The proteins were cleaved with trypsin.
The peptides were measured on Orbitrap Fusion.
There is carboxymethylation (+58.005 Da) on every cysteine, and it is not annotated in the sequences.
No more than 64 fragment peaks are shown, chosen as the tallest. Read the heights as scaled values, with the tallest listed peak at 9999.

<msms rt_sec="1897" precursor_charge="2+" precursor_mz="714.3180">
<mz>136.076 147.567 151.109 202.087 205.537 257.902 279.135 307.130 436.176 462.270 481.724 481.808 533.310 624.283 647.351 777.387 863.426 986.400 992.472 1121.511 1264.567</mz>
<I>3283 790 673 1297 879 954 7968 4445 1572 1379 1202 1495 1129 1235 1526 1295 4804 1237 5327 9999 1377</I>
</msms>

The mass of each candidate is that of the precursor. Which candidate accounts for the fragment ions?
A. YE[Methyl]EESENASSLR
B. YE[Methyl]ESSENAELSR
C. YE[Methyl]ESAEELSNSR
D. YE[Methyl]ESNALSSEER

A fits best.

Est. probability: 0.90
What each peak is: 462.27 -> y4 | 533.31 -> y5 | 647.35 -> y6 | 863.43 -> y8 | 992.47 -> y9 | 1121.51 -> y10 | 1264.57 -> y11 | 307.13 -> b2 | 436.18 -> b3 | 624.28 -> y11-NH3²⁺ | 279.14 -> a2 | 136.08 -> immonium Y